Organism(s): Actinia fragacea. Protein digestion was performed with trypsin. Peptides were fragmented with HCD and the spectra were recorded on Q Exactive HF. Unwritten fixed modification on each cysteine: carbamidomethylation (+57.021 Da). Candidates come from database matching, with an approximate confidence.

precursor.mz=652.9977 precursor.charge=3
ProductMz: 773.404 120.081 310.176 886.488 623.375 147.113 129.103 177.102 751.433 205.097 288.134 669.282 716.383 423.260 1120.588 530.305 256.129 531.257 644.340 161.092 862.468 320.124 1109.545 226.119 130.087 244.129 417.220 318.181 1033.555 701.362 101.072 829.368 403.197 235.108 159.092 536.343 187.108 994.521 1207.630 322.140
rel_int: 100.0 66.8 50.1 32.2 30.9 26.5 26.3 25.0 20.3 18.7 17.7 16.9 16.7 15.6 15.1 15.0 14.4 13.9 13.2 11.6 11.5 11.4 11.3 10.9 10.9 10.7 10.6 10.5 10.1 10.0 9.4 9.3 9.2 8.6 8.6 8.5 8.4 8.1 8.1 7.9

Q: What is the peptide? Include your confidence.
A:
#1 DKTWIGFDDQQSLIYK, probability 99%

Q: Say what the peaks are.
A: 101.07 [imm(Q)], 120.08 [imm(F)], 129.10 [y1-H2O], 130.09 [y1-NH3], 147.11 [y1], 159.09 [imm(W)], 177.10 [internal GF-CO], 205.10 [internal GF], 226.12 [b2-H2O], 244.13 [b2], 288.13 [internal TW], 310.18 [y2], 318.18 [internal IGF], 320.12 [internal GFD], 423.26 [y3], 531.26 [b4], 536.34 [y4], 623.38 [y5], 644.34 [b5], 701.36 [b6], 751.43 [y6], 862.47 [y7-NH3], 994.52 [y8], 1109.55 [y9]
Probably co-isolated: VSSFIGWINQR/2 at m/z 653.85, with 187.11 [b2], 417.22 [y3], 530.31 [y4], 716.38 [y5], 773.40 [y6], 886.49 [y7], 1033.56 [y8], 1120.59 [y9]